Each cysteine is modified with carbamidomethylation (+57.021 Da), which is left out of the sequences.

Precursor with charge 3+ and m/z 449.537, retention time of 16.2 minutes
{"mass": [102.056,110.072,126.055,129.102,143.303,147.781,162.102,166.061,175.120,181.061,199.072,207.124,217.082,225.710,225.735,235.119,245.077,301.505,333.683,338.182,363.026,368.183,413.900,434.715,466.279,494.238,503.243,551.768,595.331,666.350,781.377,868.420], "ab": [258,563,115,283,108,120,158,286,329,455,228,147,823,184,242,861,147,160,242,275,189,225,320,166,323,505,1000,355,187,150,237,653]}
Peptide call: DEPHSDAEKYR
Estimated confidence: confident, 99%
Modified residues: none | Monoisotopic mass: 1345.5899 Da | Explained intensity: 72% | Protein's organism: Streptomyces peucetius | Measured neutral mass: 1345.589 Da
Peaks accounted for:
- 503.243: y8++
- 235.119: int(PH)
- 217.082: a2
- 868.420: y7
- 110.072: H immonium
- 494.238: y8-H2O++
- 551.768: y9++
- 175.120: y1
- 466.279: y3
- 338.182: y2
- 102.056: E immonium
- 333.683: y5++
- 781.377: y6
- 368.183: y9+++
- 595.331: y4
- 434.715: y7++
- 666.350: y5
- 207.124: int(PH-CO)
- 245.077: b2

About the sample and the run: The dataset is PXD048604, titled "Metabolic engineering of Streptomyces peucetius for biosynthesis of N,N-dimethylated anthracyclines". Organism(s): Streptomyces peucetius subsp. caesius. The digestion used trypsin. Acquisition: HCD on Q Exactive HF.